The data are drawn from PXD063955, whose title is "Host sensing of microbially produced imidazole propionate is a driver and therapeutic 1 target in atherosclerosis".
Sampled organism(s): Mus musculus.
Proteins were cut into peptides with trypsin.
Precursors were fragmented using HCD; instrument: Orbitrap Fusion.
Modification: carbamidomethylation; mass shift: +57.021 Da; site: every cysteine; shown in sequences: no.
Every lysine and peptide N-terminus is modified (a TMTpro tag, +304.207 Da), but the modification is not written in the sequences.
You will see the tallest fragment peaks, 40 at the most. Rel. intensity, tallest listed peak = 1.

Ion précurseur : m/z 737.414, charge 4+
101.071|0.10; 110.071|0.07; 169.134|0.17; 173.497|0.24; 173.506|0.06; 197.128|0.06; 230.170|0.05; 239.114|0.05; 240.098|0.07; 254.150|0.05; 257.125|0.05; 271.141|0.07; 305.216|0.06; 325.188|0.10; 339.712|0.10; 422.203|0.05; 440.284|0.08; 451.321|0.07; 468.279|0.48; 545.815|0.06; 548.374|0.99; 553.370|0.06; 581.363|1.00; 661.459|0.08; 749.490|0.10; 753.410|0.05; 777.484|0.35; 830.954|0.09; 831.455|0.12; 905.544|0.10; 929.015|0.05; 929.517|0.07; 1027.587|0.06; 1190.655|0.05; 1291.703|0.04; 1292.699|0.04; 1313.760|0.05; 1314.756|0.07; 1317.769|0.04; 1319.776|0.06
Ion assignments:
mz,ion
451.321,y1
548.374,y2
661.459,y3
1027.587,y7
1190.655,y8
1291.703,y9
830.954,y13 2+
929.015,y15 2+
468.279,b1
581.363,b2
777.484,b4
905.544,b5
440.284,a1
553.370,a2
749.490,a4
169.134,internal-PV-CO
197.128,internal-PV
254.150,internal-GPV
257.125,internal-QQ
271.141,internal-GVN
325.188,internal-PVQ
101.071,Q immonium
110.071,H immonium
305.216,intact tag
831.455,y13 2+ isotope
929.517,y15 2+ isotope
1292.699,y9 isotope
Ranking:
- YIPVQQGPVGVNVTYGGDHIPK (99%)
Elemental formula: C123[13C]14H214N30[15N]4O37; Calculated monoisotopic mass: 2945.6260 Da; Share of listed intensity explained: 83%; Protein match: Filamin-A (Flna, Q8BTM8); Species: Mus musculus; Measured neutral mass: 2945.627 Da; Stretches of unproven order: P3-V4, Q6-G7, P8-V9, G10-V13, G16-H19